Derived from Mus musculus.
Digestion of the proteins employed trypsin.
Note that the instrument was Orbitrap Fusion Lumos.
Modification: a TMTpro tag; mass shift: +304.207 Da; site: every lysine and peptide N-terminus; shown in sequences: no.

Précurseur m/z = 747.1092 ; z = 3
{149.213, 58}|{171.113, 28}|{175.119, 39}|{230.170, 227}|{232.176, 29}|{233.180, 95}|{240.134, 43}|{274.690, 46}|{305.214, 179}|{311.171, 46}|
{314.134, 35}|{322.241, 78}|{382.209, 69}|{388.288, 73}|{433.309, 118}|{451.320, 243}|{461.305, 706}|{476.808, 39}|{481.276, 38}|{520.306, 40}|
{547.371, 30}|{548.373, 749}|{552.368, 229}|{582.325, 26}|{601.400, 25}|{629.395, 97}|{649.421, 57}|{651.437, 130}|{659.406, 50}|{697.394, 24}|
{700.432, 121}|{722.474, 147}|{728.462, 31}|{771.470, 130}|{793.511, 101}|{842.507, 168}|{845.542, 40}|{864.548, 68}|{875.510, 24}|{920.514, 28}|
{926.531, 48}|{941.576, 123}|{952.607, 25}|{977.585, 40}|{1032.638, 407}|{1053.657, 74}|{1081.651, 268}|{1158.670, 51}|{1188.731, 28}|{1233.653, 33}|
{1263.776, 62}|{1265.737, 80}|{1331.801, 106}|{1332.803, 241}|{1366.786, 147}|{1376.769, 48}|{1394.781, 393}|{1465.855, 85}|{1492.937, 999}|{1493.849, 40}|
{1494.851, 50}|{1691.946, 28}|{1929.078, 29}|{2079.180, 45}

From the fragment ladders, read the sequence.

Charge 3+ and m/z 747.1092 put the neutral mass of the precursor at 2238.306 Da.

The y ladder begins at 19.018 (water plus a proton) and is read from the C-terminus:
y1 451.320: +432.302 = K(+304.21)
y2 548.373: +97.053 = P
y3 649.421: +101.048 = T
y5 845.542: +196.121 = a mass that would fit P + V
y? 1158.670: +313.128 = a stretch that the mass alone does not identify
Beyond the last y ion, up to the whole peptide (MH+): 1080.64 = a stretch that the mass alone does not identify

In the b series, reading runs from the N-terminus and begins at a proton (1.007):
b2 520.306: +519.299 = a mass that would fit N + T, or Q + S, after taking off the terminal +304.21
b3 952.607: +432.301 = K(+304.21)
b4 1081.651: +129.044 = E
b6 1265.737: +184.086 = a mass that would fit P + S
b7 1394.781: +129.044 = E
b8 1493.849: +99.068 = V
b10 1691.946: +198.097 = a mass that would fit P + T
Subtracting water and the last b ion from MH+: 529.36 = a mass that would fit K(+304.21) + P

Joining the ladders at b 1493.849 and y 649.421: 97.05 = P

Result: [519.299]KE[184.086]EVPTPK, incomplete where a mass is shown.

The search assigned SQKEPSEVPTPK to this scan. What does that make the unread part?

[+304.2071]-SQ accounts for the 519.299 gap (calc. 519.298).
PS accounts for the 184.086 gap (calc. 184.085).
Total: 2238.304 Da calculated, 2238.306 Da from the precursor.

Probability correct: 0.99
Peak identities:
274.690 → y2^2+
305.214 → whole tag
314.134 → int(EPS)
433.309 → y1-H2O
451.320 → y1
476.808 → b3^2+
520.306 → b2
548.373 → y2
649.421 → y3
659.406 → int(KEP)
728.462 → y4-H2O
845.542 → y5
952.607 → b3
1053.657 → a4
1081.651 → b4
1158.670 → y8
1265.737 → b6
1366.786 → a7
1376.769 → b7-H2O
1394.781 → b7
1465.855 → a8
1493.849 → b8
1494.851 → b8 M+1
1691.946 → b10